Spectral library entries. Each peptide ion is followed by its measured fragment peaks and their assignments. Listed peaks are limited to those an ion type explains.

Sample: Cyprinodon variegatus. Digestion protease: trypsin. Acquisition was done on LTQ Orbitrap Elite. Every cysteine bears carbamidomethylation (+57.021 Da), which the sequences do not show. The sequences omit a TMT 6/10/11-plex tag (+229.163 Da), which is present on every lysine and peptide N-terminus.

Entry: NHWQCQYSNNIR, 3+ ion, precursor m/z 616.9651
101.07:124 = imm(Q)
110.07:197 = imm(H)
136.08:110 = imm(Y)
158.09:58 = y1-NH3
159.09:999 = imm(W)
175.12:278 = y1
230.17:396 = tag ion
316.22:153 = a1
334.18:89 = b3²⁺
344.21:546 = b1
398.21:119 = b4²⁺
453.28:540 = a2
478.23:55 = b5²⁺
481.27:883 = b2
516.29:71 = y4
603.32:271 = y5
639.36:68 = a3
667.35:122 = b3
766.38:152 = y6
877.42:102 = y7-NH3
1054.47:230 = y8
1165.50:97 = y9-NH3
Probability: 0.99